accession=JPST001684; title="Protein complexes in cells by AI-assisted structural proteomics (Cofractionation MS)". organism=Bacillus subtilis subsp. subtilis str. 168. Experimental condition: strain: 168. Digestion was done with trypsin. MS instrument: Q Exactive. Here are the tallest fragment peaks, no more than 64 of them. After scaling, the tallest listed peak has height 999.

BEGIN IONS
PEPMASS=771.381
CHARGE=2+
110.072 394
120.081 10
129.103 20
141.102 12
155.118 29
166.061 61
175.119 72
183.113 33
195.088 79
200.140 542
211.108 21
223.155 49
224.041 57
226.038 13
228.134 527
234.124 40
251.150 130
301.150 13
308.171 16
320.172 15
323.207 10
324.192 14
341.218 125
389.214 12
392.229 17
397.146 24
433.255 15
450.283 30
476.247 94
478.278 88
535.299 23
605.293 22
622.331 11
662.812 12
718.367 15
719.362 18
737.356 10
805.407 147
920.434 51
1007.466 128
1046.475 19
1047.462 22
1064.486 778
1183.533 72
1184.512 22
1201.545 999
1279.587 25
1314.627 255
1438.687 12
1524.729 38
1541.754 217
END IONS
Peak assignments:
m/z 175.119: y1
m/z 389.214: y3
m/z 476.247: y4
m/z 605.293: y5
m/z 718.367: y6
m/z 805.407: y7
m/z 920.434: y8
m/z 1007.466: y9
m/z 1064.486: y10
m/z 1201.545: y11
m/z 1314.627: y12
m/z 228.134: b2
m/z 341.218: b3
m/z 478.278: b4
m/z 535.299: b5
m/z 622.331: b6
m/z 737.356: b7
m/z 301.150: y2-NH3
m/z 1046.475: y10-H2O
m/z 1047.462: y10-NH3
m/z 1183.533: y11-H2O
m/z 1184.512: y11-NH3
m/z 211.108: b2-NH3
m/z 323.207: b3-H2O
m/z 324.192: b3-NH3
m/z 200.140: a2
m/z 450.283: a4
m/z 1541.754: precursor
m/z 195.088: int(HG)
m/z 223.155: int(IH-CO)
m/z 251.150: int(IH)
m/z 308.171: int(IHG)
m/z 397.146: int(HGSD)
m/z 110.072: immonium H
Putative peptide: NIIHGSDSLESAE[Methyl]R
Confidence: 90%
Chemical formula: C63H104N20O25 | Calculated monoisotopic mass: 1540.7481 Da | Matched intensity: 92% | Backbone bonds with an ion: 11 of 13 | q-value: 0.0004 | Protein match: Nucleoside diphosphate kinase (ndk, P31103) | Residues: 113-126 | Organism: Bacillus subtilis | Precursor neutral mass: 1540.747 Da